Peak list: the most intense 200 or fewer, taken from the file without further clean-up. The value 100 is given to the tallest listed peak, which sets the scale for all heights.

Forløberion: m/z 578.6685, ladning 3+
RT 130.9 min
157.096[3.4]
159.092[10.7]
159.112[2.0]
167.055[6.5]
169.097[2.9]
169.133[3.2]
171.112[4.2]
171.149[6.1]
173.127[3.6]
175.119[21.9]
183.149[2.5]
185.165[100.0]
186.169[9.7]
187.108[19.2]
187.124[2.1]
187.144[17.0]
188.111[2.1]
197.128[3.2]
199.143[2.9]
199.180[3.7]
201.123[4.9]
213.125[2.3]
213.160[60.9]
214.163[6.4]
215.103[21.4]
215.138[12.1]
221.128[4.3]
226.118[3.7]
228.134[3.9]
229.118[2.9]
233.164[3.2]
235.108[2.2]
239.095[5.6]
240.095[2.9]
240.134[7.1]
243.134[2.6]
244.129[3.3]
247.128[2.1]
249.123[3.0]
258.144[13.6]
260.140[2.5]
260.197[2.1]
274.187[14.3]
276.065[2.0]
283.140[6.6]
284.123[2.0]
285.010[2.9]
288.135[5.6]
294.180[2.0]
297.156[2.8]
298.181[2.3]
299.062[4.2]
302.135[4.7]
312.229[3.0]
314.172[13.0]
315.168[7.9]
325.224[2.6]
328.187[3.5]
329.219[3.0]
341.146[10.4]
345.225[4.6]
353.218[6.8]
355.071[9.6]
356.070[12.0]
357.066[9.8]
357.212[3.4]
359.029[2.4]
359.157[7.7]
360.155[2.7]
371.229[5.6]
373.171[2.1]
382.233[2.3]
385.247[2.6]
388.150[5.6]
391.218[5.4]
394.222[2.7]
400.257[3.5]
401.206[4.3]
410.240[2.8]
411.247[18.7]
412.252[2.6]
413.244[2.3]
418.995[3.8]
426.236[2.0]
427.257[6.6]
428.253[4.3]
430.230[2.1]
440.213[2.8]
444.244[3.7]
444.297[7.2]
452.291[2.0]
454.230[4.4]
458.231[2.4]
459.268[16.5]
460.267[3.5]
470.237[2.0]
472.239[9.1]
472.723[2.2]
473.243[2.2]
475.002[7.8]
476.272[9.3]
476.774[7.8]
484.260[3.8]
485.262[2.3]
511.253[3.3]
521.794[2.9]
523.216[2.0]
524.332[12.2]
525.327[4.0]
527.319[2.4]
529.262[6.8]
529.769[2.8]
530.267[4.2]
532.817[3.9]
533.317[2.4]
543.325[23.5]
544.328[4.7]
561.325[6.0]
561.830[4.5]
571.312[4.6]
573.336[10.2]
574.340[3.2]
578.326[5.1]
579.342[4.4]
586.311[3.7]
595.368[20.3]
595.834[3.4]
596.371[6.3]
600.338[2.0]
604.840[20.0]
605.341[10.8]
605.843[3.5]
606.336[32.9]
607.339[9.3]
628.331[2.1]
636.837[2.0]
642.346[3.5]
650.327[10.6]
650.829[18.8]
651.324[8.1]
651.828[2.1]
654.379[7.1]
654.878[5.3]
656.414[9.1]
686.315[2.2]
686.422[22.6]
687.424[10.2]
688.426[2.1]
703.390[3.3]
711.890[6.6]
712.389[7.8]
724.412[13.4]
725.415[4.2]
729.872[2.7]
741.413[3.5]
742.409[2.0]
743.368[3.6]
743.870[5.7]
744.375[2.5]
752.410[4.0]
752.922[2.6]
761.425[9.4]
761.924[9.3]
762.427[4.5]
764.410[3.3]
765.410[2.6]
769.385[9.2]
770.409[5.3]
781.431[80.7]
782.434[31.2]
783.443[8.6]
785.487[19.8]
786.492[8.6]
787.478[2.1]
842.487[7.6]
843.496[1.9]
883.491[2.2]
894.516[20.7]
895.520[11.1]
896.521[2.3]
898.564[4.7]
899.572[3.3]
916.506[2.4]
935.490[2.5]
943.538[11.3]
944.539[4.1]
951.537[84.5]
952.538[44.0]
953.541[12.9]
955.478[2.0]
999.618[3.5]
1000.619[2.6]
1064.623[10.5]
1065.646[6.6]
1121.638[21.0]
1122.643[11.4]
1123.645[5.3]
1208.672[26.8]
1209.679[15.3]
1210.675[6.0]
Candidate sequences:
- IVVDVSGLGLGEALHVR (confident)
PTMs: none | Molecular formula: C77H132N22O23 | Calculated mass: 1732.9836 Da | Mass error: +0.1 ppm | Explained intensity: 58% | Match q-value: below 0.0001 | Source protein: General stress protein CTC (ctc, O66678) | Location: 89-105 | Measured neutral mass: 1732.984 Da | Stretches of unproven order: I1-V2
Peak identities:
mz,ion
175.119,y1+
274.187,y2+
411.247,y3+
524.332,y4+
595.368,y5+
724.412,y6+
781.431,y7+
391.218,y7++
894.516,y8+
951.537,y9+
476.272,y9++
1064.623,y10+
532.817,y10++
1121.638,y11+
561.325,y11++
1208.672,y12+
604.840,y12++
654.379,y13++
711.890,y14++
761.425,y15++
213.160,b2+
312.229,b3+
427.257,b4+
394.222,y3-NH3+
764.410,y7-NH3+
595.834,y12-H2O++
752.410,y15-H2O++
185.165,a2+
159.112,int(VS-CO)
169.097,int(VS-H2O)
171.112,int(GL)
171.149,int(VV-CO)
187.108,int(VS)
199.143,int(VV)
215.103,int(VD)
226.118,int(VSG-H2O)
228.134,int(GLG)
244.129,int(VSG)
284.123,int(DVS-H2O)
302.135,int(DVS)
314.172,int(VVD)
315.168,int(SGLG)
357.212,int(VSGL)
359.157,int(DVSG)
401.206,int(VDVS)
186.169,a2+ M+1
188.111,int(VS) M+1
214.163,b2+ M+1
412.252,y3+ M+1
476.774,y9++ M+1
533.317,y10++ M+1
561.830,y11++ M+1
596.371,y5+ M+1
605.341,y12++ M+1
605.843,y12++ M+2
654.878,y13++ M+1
712.389,y14++ M+1
725.415,y6+ M+1
761.924,y15++ M+1
762.427,y15++ M+2
765.410,y7-NH3+ M+1
782.434,y7+ M+1
783.443,y7+ M+2
895.520,y8+ M+1
896.521,y8+ M+2
952.538,y9+ M+1
953.541,y9+ M+2
1122.643,y11+ M+1
1123.645,y11+ M+2
1209.679,y12+ M+1
1210.675,y12+ M+2
Likely interfering peptide: GVTLVIEGVLR [z=2] - b2+ 157.096, b3+ 258.144, b4+ 371.229, y5+ 573.336, y6+ 686.422, y7+ 785.487, y9+ 999.618

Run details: The sample was obtained from Aquifex aeolicus. Sample details: strain: VF5; material: cells; medium: SME mineral medium with thiosulfate under H2/CO2; time: late exponential phase; extract: total protein extract (5% SDS), S-Trap digestion. Protease for the digest: trypsin. Instrument: Q Exactive; fragmentation: HCD.